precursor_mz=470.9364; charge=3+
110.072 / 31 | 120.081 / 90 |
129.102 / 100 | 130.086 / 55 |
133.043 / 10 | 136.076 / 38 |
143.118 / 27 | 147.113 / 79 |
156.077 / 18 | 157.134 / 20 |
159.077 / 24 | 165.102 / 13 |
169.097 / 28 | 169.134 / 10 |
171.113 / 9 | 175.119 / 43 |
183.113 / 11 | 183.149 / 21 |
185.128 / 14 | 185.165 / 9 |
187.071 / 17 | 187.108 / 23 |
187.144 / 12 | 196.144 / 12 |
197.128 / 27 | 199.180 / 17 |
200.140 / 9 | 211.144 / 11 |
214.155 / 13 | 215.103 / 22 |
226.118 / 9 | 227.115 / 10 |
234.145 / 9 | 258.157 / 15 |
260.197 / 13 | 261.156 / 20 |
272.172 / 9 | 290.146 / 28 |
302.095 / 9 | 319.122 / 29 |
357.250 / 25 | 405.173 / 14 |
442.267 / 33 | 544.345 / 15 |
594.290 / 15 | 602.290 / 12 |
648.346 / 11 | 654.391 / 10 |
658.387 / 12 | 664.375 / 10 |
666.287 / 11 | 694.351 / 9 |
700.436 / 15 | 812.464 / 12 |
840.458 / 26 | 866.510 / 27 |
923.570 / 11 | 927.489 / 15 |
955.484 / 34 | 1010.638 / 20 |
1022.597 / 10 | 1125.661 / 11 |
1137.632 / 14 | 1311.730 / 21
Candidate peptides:
1. VDADTSLRPVPIK - very strong
Elemental formula: C62H107N17O20
Precursor error: -0.3 ppm
Cleavages seen: 8 of 12
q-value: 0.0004
Observed mass: 1409.787 Da
Order taken from the database: T5-P9
Fragment annotation:
y1-18	129.102
y1-17	130.086
y1	147.113
a2	187.108
b2	215.103
y2	260.197
y3	357.250
a9	927.489
b9	955.484
y9	1010.638
y10	1125.661
y12	1311.730

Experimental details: The study's record names Spodoptera frugiperda and Trichoplusia ni. Digestion protease: trypsin. Note that fragments of known charge are reported as if singly charged.